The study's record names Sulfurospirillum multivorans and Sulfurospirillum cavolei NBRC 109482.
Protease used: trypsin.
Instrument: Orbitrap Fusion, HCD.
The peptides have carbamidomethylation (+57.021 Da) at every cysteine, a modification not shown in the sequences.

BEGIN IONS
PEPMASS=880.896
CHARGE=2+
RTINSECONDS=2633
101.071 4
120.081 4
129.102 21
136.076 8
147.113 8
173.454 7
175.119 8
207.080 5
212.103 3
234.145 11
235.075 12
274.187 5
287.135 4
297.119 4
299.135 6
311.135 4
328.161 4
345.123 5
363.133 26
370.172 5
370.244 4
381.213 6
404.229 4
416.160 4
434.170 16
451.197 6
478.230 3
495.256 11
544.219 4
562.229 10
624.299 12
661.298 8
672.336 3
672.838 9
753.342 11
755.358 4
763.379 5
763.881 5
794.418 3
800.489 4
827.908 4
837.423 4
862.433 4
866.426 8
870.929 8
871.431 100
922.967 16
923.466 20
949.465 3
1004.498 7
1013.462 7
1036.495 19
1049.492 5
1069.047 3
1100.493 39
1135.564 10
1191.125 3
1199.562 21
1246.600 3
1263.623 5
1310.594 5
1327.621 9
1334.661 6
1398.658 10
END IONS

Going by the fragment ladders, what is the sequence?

The precursor ion at m/z 880.896 carries charge 2+, so its neutral mass is 1759.777 Da.

With water plus a proton (19.018) as the starting point, the y ladder from the C-terminus reads:
y1 147.113: +128.095 = K
y2 234.145: +87.032 = S
y3 381.213: +147.068 = F
y4 495.256: +114.043 = N
y5 624.299: +129.043 = E
y6 753.342: +129.043 = E
y7 866.426: +113.084 = L/I
y8 1013.462: +147.036 = M(+15.99)
y9 1100.493: +87.031 = S
y10 1199.562: +99.069 = V
y11 1327.621: +128.059 = Q
y12 1398.658: +71.037 = A
Going from the last y ion to the whole peptide (MH+): 362.13 = a stretch of undetermined residues

b ladder (N-terminus first), start = proton (1.007):
b2 235.075: +234.068 = a gap consistent with M(+15.99) + S
b3 363.133: +128.058 = Q
b4 434.170: +71.037 = A
b5 562.229: +128.059 = Q
b6 661.298: +99.069 = V

These steps get as far as [234.068 Da]QAQVSM[Oxidation]LEENFSK, leaving the gaps open. I and L are not distinguished.

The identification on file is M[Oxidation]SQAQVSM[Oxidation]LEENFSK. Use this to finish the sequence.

234.068: M[Oxidation]S, 234.067 by calculation
The peptide's calculated mass is 1759.776 Da.

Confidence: 99%
Fragment matches:
ion	m/z
Imm-Q	101.071
Imm-F	120.081
y1-H2O	129.102
y1	147.113
a2	207.080
y2	234.145
b2	235.075
int. SQA	287.135
b3-CH4SO	299.135
int. QAQ	328.161
b3-H2O	345.123
b3	363.133
b4-CH4SO	370.172
y3	381.213
b4-H2O	416.160
b4	434.170
y4-NH3	478.230
y4	495.256
b5-H2O	544.219
b5	562.229
y5	624.299
b6	661.298
y6	753.342
y7	866.426
y8-CH4SO	949.465
y8	1013.462
y9-CH4SO	1036.495
y9	1100.493
y10-CH4SO	1135.564
y10	1199.562
y11-CH4SO	1263.623
y11-NH3	1310.594
y11	1327.621
y12-CH4SO	1334.661
y12	1398.658